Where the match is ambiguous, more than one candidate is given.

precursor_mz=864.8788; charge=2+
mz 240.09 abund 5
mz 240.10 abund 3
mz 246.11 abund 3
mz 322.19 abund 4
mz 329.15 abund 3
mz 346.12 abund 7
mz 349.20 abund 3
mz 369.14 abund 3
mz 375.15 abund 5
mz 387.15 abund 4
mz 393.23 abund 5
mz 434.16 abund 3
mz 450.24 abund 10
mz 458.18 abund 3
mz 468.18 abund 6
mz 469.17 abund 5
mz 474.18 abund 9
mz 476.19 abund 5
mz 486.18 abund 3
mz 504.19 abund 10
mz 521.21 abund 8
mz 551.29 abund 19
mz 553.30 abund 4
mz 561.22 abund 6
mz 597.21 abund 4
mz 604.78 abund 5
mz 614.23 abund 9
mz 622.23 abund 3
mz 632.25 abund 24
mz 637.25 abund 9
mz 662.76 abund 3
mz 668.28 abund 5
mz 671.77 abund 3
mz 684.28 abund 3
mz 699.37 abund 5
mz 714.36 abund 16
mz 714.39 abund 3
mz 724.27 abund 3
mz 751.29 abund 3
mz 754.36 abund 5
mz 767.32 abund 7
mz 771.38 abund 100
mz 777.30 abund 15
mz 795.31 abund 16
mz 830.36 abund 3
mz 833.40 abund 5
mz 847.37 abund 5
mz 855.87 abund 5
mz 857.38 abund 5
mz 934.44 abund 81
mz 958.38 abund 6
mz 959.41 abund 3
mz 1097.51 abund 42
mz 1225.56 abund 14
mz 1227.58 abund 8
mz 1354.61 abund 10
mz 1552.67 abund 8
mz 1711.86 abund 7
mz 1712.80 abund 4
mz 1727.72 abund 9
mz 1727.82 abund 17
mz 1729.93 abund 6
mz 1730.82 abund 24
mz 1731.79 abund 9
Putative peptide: ASSEEQYYGYTGAFR, 0.99
PTMs: none | Elemental formula: C77H105N19O27 | Calculated monoisotopic mass: 1727.7427 Da | Error: +0.2 ppm | Intensity explained: 67% | Bonds covered: 11 of 14 | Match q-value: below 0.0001 | Observed mass: 1727.743 Da
Marked peaks: 771.38 y7 | 934.44 y8 | 1097.51 y9 | 632.25 b6 | 551.29 y5 | 714.36 y6 | 795.31 b7 | 777.30 b7-H2O | 1225.56 y10 | 504.19 b5 | 450.24 y4 | 1354.61 y11 | 614.23 b6-H2O | 474.18 int(SEEQ) | 1552.67 y13-H2O | 346.12 int(SEE) | 767.32 a7 | 958.38 b8 | 855.87 p-H2O 2+ | 375.15 b4 | 393.23 y3 | 476.19 a5 | 322.19 y2 | 486.18 b5-H2O | 246.11 b3

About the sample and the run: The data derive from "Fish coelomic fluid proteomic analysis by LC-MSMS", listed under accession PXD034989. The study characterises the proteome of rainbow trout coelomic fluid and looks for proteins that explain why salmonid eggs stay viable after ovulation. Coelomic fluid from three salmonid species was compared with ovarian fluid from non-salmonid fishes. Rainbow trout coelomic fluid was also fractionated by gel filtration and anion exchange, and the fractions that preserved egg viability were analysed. Enzymatic digestion was performed using trypsin. Note that the instrument was timsTOF Pro.